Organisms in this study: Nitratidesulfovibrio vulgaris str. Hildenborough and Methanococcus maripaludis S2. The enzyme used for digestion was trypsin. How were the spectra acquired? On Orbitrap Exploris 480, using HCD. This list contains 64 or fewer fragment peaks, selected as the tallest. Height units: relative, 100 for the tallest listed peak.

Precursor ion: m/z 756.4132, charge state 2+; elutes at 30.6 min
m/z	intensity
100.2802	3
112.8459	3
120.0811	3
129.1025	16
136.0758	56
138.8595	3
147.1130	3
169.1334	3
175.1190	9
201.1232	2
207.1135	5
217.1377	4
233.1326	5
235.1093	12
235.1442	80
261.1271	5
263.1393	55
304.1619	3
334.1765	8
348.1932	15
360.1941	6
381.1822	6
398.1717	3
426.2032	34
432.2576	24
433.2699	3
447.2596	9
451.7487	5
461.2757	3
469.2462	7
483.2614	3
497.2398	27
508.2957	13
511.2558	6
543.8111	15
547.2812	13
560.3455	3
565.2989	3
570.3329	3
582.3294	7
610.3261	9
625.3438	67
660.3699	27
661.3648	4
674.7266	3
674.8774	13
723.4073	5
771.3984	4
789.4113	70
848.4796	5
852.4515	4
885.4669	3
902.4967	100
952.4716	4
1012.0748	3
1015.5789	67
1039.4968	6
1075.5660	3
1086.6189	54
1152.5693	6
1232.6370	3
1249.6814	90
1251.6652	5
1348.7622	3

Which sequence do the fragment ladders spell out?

For the precursor at m/z 756.4132 in charge state 2+, the neutral mass is 1510.812 Da.

y ions, from the C-terminus, starting at water plus a proton (19.018):
y1 175.1190: +156.1012 = R
y2 304.1619: +129.0429 = E
y3 432.2576: +128.0957 = K
y4 547.2812: +115.0236 = D
y5 660.3699: +113.0887 = L/I
y6 789.4113: +129.0414 = E
y7 902.4967: +113.0854 = L/I
y8 1015.5789: +113.0822 = L/I
y9 1086.6189: +71.0400 = A
y10 1249.6814: +163.0625 = Y
From: last y ion; to: whole peptide (MH+); difference: 262.14 = a gap that could be V + Y

b series, read from the N-terminus, starting from a proton (1.007):
b2 263.1393: +262.1320 = a gap that could be V + Y
b3 426.2032: +163.0639 = Y
b4 497.2398: +71.0366 = A
b5 610.3261: +113.0863 = L/I
b6 723.4073: +113.0812 = L/I
b7 852.4515: +129.0442 = E

That gives <262.1320>YALLELDKER; these steps do not settle the rest. L is written for L/I.

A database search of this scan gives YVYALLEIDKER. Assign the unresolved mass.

262.1320 = YV (calculated 262.132)
Calculated mass 1510.803 Da; observed 1510.812 Da.

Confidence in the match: near certain, 99%
What each peak is: 136.08: imm. Y | 175.12: y1 | 207.11: internal YA-CO | 235.11: internal YA | 235.14: a2 | 263.14: b2 | 304.16: y2 | 334.18: internal VYA | 348.19: internal YAL | 426.20: b3 | 432.26: y3 | 447.26: internal VYAL | 451.75: y7^2+ | 461.28: internal YALL | 469.25: a4 | 497.24: b4 | 508.30: y8^2+ | 543.81: y9^2+ | 547.28: y4 | 582.33: a5 | 610.33: b5 | 625.34: y10^2+ | 660.37: y5 | 674.88: y11^2+ | 723.41: b6 | 771.40: y6-H2O | 789.41: y6 | 852.45: b7 | 885.47: y7-NH3 | 902.50: y7 | 1015.58: y8 | 1086.62: y9 | 1249.68: y10